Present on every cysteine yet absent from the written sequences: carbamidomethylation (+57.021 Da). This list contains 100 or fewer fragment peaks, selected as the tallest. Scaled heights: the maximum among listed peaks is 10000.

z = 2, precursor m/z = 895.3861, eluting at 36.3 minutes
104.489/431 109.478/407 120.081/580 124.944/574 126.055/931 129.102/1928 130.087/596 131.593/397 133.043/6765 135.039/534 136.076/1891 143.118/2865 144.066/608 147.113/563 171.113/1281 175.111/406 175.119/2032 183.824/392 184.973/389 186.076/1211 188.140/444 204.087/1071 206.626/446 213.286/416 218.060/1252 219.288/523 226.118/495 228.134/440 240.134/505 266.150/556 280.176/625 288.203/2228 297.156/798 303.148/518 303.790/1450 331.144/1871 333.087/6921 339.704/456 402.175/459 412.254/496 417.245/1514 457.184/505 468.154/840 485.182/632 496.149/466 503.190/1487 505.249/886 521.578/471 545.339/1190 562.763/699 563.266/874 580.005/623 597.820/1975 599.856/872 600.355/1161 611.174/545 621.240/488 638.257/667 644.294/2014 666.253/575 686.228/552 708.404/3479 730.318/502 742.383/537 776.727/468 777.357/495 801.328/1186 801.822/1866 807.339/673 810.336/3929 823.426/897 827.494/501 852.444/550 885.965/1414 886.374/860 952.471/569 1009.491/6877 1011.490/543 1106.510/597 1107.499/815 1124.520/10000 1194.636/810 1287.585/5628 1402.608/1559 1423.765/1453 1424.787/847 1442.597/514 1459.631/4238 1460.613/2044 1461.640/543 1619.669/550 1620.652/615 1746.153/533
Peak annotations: y1 +R at 175.119; y2 +L at 288.203; y3 +E at 417.245; y4 +K at 545.339; y5 +Y at 708.404; y6 +D at 823.426; y7 +E at 952.471; y8 +G at 1009.491; y8++ at 505.249; y9 +N(deam) at 1124.520; y9++ at 562.763; y10 +Y at 1287.585; y10++ at 644.294; y11 +D at 1402.608; y12 +G at 1459.631; y12++ at 730.318; y13 +C at 1619.669; y13++ at 810.336; b2 +GL at 171.113; b3 +C at 331.144; b5 +GD at 503.190; b6 +Y at 666.253; y9-H2O at 1106.510; y9-NH3 at 1107.499; y12-NH3 at 1442.597; y13-H2O++ at 801.328; y13-NH3++ at 801.822; b5-H2O at 485.182; a2 at 143.118; a3 at 303.148; a6 at 638.257; p-H2O++ at 886.374; int. CG at 218.060; int. CGD at 333.087; int. CGDY at 496.149; immonium C(cam) at 133.043; immonium Y at 136.076; y9++ isotope at 563.266
Possible peptides:
1) GLCGDYN(deam)GEDYKELR | almost certain, 99%
PTMs: deamidation on N7
Calculated monoisotopic mass: 1788.7625 Da
Precursor error: -2.7 ppm
Share of listed intensity explained: 68%
Cleavages seen: 13 of 14
Source protein: Vitellogenin-1-like isoform X1 (LOC116292966, A0A6P8HU09)
Measured neutral mass: 1788.758 Da
Order taken from the database: G1-L2

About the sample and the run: The sample originates from Actinia fragacea. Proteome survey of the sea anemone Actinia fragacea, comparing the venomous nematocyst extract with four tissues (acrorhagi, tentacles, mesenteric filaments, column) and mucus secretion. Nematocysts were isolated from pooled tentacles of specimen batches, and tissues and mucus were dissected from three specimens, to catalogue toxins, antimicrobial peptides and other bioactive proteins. Sample conditions: extract: SDT buffer protein extract, trypsin digest. The proteins were cleaved with trypsin. Data were collected with HCD fragmentation on Q Exactive HF.